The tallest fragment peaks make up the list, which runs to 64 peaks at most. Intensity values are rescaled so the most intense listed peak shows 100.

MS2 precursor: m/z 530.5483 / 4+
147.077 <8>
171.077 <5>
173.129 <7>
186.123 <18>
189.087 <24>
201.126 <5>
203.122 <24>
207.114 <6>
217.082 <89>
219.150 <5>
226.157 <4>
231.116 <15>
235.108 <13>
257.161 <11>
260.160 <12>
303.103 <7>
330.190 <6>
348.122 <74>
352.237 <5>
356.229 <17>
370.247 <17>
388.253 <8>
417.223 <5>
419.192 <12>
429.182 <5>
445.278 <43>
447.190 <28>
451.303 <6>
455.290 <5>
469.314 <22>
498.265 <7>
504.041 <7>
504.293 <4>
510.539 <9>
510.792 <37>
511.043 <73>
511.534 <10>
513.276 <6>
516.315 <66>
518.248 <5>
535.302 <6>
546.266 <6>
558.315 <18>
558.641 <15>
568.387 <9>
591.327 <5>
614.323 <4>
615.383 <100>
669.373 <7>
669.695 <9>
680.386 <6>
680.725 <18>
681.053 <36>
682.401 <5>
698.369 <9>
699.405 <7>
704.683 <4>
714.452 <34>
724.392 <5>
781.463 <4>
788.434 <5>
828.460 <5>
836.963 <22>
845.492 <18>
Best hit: ISFVPKETGEHLVHVKKNG 0.99
Intensity explained: 16%
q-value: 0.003
Source protein: Filamin-A (FLNA, P21333)
Position in protein: 2009-2027
Taxon: Homo sapiens
Measured neutral mass: 2118.164 Da
Identified fragments:
682.401  y(6)
781.463  y(7)
516.315  y(9)^2
724.392  y(13)^2
788.434  y(14)^2
836.963  y(15)^2
558.315  y(15)^3
591.327  y(16)^3
669.373  y(18)^3
201.126  b(2)
558.641  b(15)^3
828.460  b(15)-H2O^2
173.129  a(2)

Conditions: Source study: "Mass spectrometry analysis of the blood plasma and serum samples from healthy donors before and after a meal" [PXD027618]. Source species: Homo sapiens. Recorded for this sample: material: blood serum; clinical group: healthy; extract: endogenous peptides (below 10 kDa ultrafiltrate, C18 desalted). No protease was used to prepare these peptides. MS used: Q Exactive HF.